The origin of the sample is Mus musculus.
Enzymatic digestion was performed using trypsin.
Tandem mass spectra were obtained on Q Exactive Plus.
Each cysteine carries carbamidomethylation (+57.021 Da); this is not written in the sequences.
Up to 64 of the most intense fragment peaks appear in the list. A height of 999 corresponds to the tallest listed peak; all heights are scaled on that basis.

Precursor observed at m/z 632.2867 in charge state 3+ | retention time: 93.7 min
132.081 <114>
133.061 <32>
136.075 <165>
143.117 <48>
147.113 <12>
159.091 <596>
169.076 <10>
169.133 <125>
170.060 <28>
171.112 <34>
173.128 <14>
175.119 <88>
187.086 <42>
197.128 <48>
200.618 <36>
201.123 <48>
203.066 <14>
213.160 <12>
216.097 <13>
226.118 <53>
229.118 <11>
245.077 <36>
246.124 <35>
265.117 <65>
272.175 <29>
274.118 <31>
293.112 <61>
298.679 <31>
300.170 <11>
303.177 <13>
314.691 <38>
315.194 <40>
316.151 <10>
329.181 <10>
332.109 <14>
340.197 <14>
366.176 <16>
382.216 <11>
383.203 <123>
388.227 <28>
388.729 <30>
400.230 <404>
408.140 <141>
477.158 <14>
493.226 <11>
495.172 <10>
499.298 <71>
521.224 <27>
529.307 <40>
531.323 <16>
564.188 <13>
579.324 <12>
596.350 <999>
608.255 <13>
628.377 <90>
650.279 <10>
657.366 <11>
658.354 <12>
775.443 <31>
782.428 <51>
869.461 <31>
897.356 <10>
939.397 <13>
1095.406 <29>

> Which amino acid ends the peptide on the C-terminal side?
Arginine, symbol R.

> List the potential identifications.
YEDLSSSDESWPVPQR - 99%

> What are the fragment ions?
- 175.119: y1 +R
- 303.177: y2 +Q
- 400.230: y3 +P
- 200.618: y3²⁺
- 499.298: y4 +V
- 596.350: y5 +P
- 298.679: y5²⁺
- 782.428: y6 +W
- 869.461: y7 +S
- 293.112: b2 +YE
- 408.140: b3 +D
- 521.224: b4 +L
- 608.255: b5 +S
- 382.216: y3-H2O
- 383.203: y3-NH3
- 579.324: y5-NH3
- 1095.406: b10-H2O
- 265.117: a2
- 493.226: a4
- 169.133: int PV-CO
- 173.128: int LS-CO
- 197.128: int PV
- 201.123: int LS
- 203.066: int SD
- 226.118: int PQ
- 229.118: int DL
- 245.077: int ED
- 246.124: int SW-CO
- 274.118: int SW
- 316.151: int DLS
- 332.109: int SDE
- 136.075: immonium Y
- 159.091: immonium W

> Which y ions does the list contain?
y1, y2, y3, y4, y5, y6 and y7.

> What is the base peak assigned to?
You are looking at y5 at m/z 596.350, which corresponds to the last 5 residues (PVPQR), charge 1+.

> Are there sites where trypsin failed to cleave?
Zero.